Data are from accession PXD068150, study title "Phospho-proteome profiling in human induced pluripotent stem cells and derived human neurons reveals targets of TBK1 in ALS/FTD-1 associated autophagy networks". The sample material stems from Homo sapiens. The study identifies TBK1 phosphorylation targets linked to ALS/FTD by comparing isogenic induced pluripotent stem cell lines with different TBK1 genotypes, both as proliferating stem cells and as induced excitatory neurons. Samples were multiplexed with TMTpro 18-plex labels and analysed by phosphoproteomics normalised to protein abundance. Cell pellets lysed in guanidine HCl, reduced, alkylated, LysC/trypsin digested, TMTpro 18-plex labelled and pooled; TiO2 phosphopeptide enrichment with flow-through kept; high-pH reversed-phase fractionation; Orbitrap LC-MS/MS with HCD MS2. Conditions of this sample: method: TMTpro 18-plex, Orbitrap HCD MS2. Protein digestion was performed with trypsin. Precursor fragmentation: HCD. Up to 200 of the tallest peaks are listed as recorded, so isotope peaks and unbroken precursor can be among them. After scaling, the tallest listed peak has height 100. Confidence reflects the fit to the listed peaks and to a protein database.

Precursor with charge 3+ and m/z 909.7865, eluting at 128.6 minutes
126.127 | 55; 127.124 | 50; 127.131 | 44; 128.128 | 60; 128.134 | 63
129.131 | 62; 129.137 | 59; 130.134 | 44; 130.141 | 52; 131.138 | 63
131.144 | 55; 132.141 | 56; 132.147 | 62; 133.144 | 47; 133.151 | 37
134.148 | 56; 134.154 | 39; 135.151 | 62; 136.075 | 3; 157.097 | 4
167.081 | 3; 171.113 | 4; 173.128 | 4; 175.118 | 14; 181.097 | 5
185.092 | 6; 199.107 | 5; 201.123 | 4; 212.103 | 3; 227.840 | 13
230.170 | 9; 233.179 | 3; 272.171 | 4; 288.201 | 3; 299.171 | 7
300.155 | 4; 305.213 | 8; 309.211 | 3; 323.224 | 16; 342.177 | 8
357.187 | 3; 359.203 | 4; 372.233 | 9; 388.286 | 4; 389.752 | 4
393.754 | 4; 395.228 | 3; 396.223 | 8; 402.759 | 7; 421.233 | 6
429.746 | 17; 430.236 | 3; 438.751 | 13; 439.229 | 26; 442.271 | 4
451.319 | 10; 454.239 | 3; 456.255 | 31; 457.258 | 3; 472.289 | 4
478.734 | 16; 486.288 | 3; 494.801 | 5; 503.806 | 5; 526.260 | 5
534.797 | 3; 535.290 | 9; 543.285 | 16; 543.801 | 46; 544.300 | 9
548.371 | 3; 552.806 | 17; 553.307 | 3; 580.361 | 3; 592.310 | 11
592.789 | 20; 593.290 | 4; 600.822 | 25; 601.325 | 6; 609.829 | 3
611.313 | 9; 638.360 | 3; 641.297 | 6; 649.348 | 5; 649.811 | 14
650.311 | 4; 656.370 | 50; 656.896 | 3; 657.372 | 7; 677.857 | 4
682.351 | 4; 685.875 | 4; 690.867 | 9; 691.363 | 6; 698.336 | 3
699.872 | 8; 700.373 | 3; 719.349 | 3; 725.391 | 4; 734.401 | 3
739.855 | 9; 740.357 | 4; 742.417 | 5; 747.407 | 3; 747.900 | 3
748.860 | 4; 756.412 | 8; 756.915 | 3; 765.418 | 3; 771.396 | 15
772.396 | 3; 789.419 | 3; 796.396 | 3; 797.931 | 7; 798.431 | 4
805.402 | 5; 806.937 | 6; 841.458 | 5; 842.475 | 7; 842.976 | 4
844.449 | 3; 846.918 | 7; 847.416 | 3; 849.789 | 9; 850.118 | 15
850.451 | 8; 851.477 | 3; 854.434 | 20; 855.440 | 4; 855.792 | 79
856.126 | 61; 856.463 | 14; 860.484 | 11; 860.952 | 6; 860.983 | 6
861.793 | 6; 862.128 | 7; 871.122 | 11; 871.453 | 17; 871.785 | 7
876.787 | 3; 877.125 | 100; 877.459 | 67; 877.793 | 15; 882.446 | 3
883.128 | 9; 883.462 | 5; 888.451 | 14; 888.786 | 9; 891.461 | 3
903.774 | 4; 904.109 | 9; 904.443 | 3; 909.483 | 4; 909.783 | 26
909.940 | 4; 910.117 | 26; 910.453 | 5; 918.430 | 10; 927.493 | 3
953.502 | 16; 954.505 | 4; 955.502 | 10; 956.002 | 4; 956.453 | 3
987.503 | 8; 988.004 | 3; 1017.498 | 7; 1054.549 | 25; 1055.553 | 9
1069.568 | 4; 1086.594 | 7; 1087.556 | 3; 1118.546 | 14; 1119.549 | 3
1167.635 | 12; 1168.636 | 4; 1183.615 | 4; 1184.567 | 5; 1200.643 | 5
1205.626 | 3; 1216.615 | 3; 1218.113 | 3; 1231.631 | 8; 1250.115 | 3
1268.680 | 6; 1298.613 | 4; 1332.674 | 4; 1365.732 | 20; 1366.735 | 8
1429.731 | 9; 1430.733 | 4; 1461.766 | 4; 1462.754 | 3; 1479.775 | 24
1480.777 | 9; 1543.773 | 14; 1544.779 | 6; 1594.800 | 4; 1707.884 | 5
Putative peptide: [+304.2071]-RRGS[+79.9663]DIDNPTLTVM[+15.9949]DISPPSR
Match confidence: very high
PTMs: a TMTpro tag on the N-terminus, phosphorylation on S4 and oxidation on M14; Formula: C104[13C]7H189N32[15N]2O41PS; Matched intensity: 76%; Bond coverage: 15 of 20; Protein's organism: Homo sapiens; Precursor neutral mass: 2726.338 Da; Order not fixed by the main ion series: R1-R2, G3-D5, I6-D7, P19-S20
Fragment annotation:
  126.127 tag reporter
  127.124 tag reporter
  127.131 tag reporter
  128.128 tag reporter
  128.134 tag reporter
  129.131 tag reporter
  129.137 tag reporter
  130.134 tag reporter
  130.141 tag reporter
  131.138 tag reporter
  131.144 tag reporter
  132.141 tag reporter
  132.147 tag reporter
  133.144 tag reporter
  133.151 tag reporter
  134.148 tag reporter
  134.154 tag reporter
  135.151 tag reporter
  157.097 int(SP-CO)
  167.081 int(SP-H2O)
  171.113 int(PT-CO)
  173.128 int(TV-CO)
  175.118 y1
  181.097 int(PT-H2O)
  185.092 int(SP)
  199.107 int(PT)
  201.123 int(TV)
  212.103 int(NP)
  305.213 whole tag
  309.211 b2++
  342.177 y3-NH3
  359.203 y3
  372.233 b4-H3PO4++
  395.228 int(ISPP)
  429.746 b5-H3PO4++
  439.229 y4-NH3
  456.255 y4
  457.258 y4 13C
  478.734 b5++
  486.288 b6-H3PO4++
  526.260 y5-NH3
  543.285 y5
  543.801 b7-H3PO4++
  544.300 b7-H3PO4++ 13C
  592.789 b7++
  593.290 b7++ 13C
  600.822 b8-H3PO4++
  601.325 b8-H3PO4++ 13C
  638.360 y6-H2O
  641.297 b8-NH3++
  649.348 b9-H3PO4++
  649.811 b8++
  650.311 b8++ 13C
  656.370 y6
  657.372 y6 13C
  698.336 b9++
  699.872 b10-H3PO4++
  700.373 b10-H3PO4++ 13C
  739.855 b10-H2O++
  740.357 b10-H2O++ 13C
  748.860 b10++
  756.412 b11-H3PO4++
  756.915 b11-H3PO4++ 13C
  771.396 y7
  772.396 y7 13C
  796.396 b11-H2O++
  805.402 b11++
  806.937 b12-H3PO4++
  846.918 b12-H2O++
  847.416 b12-H2O++ 13C
  854.434 y8-CH4SO
  855.440 y8-CH4SO 13C
  877.125 prec-H3PO4+++
  877.459 prec-H3PO4+++ 13C
  877.793 prec-H3PO4+++ 13C2
  888.451 prec-CH4SO+++
  888.786 prec-CH4SO+++ 13C
  903.774 prec-H2O+++
  904.109 prec-NH3+++
  904.443 prec-NH3+++ 13C
  909.783 prec+++
  910.117 prec+++ 13C
  910.453 prec+++ 13C2
  918.430 y8
  953.502 y9-CH4SO
  954.505 y9-CH4SO 13C
  956.453 b5
  987.503 b15-H3PO4++
  988.004 b15-H3PO4++ 13C
  1017.498 y9
  1054.549 y10-CH4SO
  1055.553 y10-CH4SO 13C
  1086.594 b7-H3PO4
  1087.556 b17-H3PO4++
  1118.546 y10
  1119.549 y10 13C
  1167.635 y11-CH4SO
  1168.636 y11-CH4SO 13C
  1184.567 b7
  1200.643 b8-H3PO4
  1231.631 y11
  1268.680 y12-CH4SO
  1298.613 b8
  1332.674 y12
  1365.732 y13-CH4SO
  1366.735 y13-CH4SO 13C
  1429.731 y13
  1430.733 y13 13C
  1479.775 y14-CH4SO
  1480.777 y14-CH4SO 13C
  1543.773 y14
  1544.779 y14 13C
  1594.800 y15-CH4SO
  1707.884 y16-CH4SO